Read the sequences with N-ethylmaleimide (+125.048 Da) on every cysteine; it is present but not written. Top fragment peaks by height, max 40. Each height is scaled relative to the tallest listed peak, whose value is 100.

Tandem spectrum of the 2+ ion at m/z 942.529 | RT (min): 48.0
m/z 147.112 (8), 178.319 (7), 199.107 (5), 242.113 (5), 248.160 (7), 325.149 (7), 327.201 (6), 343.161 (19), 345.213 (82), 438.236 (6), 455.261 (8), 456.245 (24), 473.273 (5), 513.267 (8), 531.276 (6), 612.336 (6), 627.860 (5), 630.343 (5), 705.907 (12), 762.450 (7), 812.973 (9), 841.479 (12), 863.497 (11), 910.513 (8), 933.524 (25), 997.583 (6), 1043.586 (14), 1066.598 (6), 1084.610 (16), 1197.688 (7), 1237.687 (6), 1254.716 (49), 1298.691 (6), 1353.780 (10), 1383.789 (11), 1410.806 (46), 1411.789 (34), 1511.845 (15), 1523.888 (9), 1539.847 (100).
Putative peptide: SATTLGVGISRPSAIQPTK (0.99)
Modified residues: none | Theoretical neutral mass: 1883.0476 Da | Explained intensity: 96% | Backbone bonds with an ion: 15 of 18 | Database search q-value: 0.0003 | Stretches of unproven order: S1-A2, P12-A14
Peak labels: 147.112 (y1) | 199.107 (internal PT) | 242.113 (b3-H2O) | 248.160 (y2) | 327.201 (y3-H2O) | 343.161 (b4-H2O) | 345.213 (y3) | 455.261 (y4-H2O) | 456.245 (b5-H2O) | 473.273 (y4) | 513.267 (b6-H2O) | 531.276 (b6) | 612.336 (b7-H2O) | 627.860 (y12²⁺) | 630.343 (b7) | 705.907 (y14²⁺) | 762.450 (y15²⁺) | 812.973 (y16²⁺) | 841.479 (y8) | 863.497 (y17²⁺) | 933.524 (precursor-H2O²⁺) | 997.583 (y9) | 1043.586 (b11) | 1066.598 (y10-H2O) | 1084.610 (y10) | 1197.688 (y11) | 1237.687 (y12-NH3) | 1254.716 (y12) | 1298.691 (b14) | 1353.780 (y13) | 1383.789 (a15) | 1410.806 (y14) | 1411.789 (b15) | 1511.845 (a16) | 1523.888 (y15) | 1539.847 (b16)

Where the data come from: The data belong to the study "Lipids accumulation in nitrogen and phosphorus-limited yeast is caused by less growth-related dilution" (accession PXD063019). The study's record names Yarrowia lipolytica and Rhodotorula toruloides. Conditions of this sample: strain: IFO0880; material: cells; method: label-free data-dependent acquisition, Orbitrap Fusion Lumos. The proteins underwent trypsin digestion. Fragmentation | HCD.